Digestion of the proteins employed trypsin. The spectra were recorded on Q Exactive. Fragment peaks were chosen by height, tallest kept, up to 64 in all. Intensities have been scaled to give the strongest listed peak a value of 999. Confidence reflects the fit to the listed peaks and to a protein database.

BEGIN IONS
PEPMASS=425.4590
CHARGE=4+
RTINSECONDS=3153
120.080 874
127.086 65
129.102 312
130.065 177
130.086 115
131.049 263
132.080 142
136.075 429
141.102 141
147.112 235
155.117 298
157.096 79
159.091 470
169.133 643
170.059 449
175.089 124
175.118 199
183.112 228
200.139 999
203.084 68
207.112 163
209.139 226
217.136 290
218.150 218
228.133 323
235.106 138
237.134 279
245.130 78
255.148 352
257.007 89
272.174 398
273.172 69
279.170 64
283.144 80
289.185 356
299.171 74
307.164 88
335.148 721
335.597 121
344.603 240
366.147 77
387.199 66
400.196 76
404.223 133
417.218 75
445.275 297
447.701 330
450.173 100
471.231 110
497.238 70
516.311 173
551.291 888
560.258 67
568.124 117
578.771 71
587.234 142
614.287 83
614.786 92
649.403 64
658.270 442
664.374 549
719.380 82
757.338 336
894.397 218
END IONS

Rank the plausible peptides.
NILMAYVHVAHDC[Carbamidomethyl]R
Assignment confidence: 0.99

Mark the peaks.
136.08	immonium Y
175.12	y(1)
200.14	a(2)
228.13	b(2)
335.15	y(2)
366.15	MAY internal
400.20	YVH internal
417.22	b(11)³⁺
447.70	y(7)²⁺
450.17	y(3)
471.23	AYVH internal
497.24	y(8)²⁺
578.77	y(9)²⁺
587.23	y(4)
614.29	y(10)²⁺
614.79	y(10)²⁺ isotope
658.27	y(5)
757.34	y(6)
894.40	y(7)